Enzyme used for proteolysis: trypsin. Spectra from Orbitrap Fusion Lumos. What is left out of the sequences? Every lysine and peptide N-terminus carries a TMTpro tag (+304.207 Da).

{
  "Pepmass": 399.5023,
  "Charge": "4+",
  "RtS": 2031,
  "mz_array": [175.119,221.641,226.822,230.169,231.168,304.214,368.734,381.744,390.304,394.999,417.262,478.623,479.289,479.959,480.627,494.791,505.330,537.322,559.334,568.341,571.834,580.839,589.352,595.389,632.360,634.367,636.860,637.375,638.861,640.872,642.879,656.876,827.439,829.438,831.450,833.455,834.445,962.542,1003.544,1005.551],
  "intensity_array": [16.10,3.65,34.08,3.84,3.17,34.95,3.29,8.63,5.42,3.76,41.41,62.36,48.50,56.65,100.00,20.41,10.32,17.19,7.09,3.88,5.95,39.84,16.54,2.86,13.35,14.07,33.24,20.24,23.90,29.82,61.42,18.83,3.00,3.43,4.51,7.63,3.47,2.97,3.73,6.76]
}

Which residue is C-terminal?
Arginine (R)

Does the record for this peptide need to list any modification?
Nope.

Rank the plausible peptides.
LSTRPEKR (high)

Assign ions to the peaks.
175.119: y1; 304.214: y2++; 368.734: y3++; 381.744: b4++; 390.304: a1; 394.999: parent-H2O++++; 417.262: y4++; 494.791: b6++; 505.330: b2; 537.322: y6-NH3++; 580.839: y7-NH3++; 589.352: y7++

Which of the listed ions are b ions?
b2, b4 and b6.

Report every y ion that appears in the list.
y1, y2, y3, y4 and y7.

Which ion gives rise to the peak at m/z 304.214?
What appears at m/z 304.214 is y2++, namely the last 2 residues (KR), charge 2+.